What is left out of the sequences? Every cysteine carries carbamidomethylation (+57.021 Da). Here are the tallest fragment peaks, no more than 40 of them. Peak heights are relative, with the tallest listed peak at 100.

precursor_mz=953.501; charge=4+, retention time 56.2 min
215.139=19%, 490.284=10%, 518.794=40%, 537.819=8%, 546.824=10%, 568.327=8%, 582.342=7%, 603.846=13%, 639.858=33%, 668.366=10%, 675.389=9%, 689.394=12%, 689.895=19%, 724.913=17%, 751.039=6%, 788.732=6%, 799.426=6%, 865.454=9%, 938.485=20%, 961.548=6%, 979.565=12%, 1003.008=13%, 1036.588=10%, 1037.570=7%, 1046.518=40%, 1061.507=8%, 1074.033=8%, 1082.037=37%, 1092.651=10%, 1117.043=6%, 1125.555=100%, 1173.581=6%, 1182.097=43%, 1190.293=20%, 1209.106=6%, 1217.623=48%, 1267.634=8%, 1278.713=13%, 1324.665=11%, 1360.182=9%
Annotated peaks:
215.139: a2
490.284: b8(2+)
537.819: b9-H2O(2+)
546.824: b9(2+)
582.342: b10(2+)
639.858: b11(2+)
689.394: b12(2+)
689.895: b12(2+) iso1
724.913: b13(2+)
799.426: y12(2+)
938.485: y14(2+)
961.548: b8-H2O
979.565: b8
1003.008: y15(2+)
1046.518: y16(2+)
1082.037: y17(2+)
1092.651: b9
1117.043: y18-NH3(2+)
1125.555: y18(2+)
1173.581: y19-NH3(2+)
1182.097: y19(2+)
1190.293: y30(3+)
1209.106: y20-NH3(2+)
1217.623: y20(2+)
1278.713: b11
1324.665: y22(2+)
1360.182: y23(2+)
Call: ELPQERLLIADVAISASEFMFEETRNYVKQRK
Certainty: 90%
Bond coverage: 13 of 31
Species: Homo sapiens
Precursor neutral mass: 3809.975 Da
Order not shown by the fragments: E1-L2, P3-L8, F19-M20, F21-K32

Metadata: Origin (species): Homo sapiens. Proteins were digested with trypsin. Frag. method: HCD.